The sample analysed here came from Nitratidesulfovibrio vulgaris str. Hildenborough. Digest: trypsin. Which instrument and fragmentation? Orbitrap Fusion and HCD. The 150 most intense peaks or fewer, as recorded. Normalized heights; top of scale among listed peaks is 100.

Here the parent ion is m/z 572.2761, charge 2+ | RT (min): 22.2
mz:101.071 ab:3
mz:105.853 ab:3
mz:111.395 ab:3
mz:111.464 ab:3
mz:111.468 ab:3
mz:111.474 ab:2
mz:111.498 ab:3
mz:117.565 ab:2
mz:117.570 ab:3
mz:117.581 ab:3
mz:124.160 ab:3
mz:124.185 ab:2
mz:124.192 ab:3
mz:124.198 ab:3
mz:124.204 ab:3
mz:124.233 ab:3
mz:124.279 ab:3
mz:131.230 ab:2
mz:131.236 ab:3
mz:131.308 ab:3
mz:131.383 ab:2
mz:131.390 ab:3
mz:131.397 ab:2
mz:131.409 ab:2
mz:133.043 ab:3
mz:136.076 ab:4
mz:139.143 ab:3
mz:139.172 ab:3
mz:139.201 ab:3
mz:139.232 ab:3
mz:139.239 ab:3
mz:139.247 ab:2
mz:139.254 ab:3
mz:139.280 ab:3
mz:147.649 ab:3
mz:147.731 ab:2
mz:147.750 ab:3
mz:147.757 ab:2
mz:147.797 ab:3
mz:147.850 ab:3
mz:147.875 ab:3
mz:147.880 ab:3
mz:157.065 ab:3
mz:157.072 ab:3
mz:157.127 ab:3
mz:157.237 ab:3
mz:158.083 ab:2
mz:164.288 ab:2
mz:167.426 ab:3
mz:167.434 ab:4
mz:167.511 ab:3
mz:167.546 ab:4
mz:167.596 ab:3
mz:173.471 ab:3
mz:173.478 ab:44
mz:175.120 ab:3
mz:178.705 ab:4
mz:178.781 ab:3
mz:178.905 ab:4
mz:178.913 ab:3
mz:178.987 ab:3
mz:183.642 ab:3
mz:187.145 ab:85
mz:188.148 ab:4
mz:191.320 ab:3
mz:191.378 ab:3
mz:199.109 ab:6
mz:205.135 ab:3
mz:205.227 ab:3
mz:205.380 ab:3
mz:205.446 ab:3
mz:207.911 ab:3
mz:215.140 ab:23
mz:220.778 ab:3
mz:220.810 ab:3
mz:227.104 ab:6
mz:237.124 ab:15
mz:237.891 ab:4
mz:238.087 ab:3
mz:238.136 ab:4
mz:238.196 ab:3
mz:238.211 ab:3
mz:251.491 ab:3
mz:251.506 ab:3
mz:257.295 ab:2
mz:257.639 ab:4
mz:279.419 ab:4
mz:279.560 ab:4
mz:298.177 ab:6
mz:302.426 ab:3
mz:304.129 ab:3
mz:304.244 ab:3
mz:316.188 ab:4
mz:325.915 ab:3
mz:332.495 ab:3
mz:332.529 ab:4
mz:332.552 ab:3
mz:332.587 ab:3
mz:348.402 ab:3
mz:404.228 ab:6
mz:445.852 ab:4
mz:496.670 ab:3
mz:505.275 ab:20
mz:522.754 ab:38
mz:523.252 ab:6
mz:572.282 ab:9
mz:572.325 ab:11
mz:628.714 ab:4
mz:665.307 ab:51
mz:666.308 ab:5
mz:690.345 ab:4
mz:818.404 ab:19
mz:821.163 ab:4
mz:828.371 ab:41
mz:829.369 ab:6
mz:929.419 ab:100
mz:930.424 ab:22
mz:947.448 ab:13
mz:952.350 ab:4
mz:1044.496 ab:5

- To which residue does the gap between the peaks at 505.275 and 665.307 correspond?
  With a residue mass of 160.031, cysteine (C) with carbamidomethylation matches the gap of 160.032.

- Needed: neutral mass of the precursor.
  In daltons, 1142.538, from (m/z − 1.00728) × 2.

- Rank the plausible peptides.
  TLTYC(+57.02)TTAGR
Certainty: almost certain, 99%
Other candidates: none close

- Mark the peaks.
  929.419 is y8+, 187.145 is a2+, 665.307 is y6+, 828.371 is y7+, 215.140 is b2+, 930.424 is y8+ isotope, 505.275 is y5+, 572.282 is prec++, 298.177 is b3-H2O+, 829.369 is y7+ isotope, 404.228 is y4+, 666.308 is y6+ isotope, 136.076 is immonium Y, 188.148 is a2+ isotope, 316.188 is b3+, 133.043 is immonium C(cam), 175.120 is y1+

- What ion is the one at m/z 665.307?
  m/z 665.307 is due to y6+, that is, the last 6 residues (CTTAGR), charge 1+.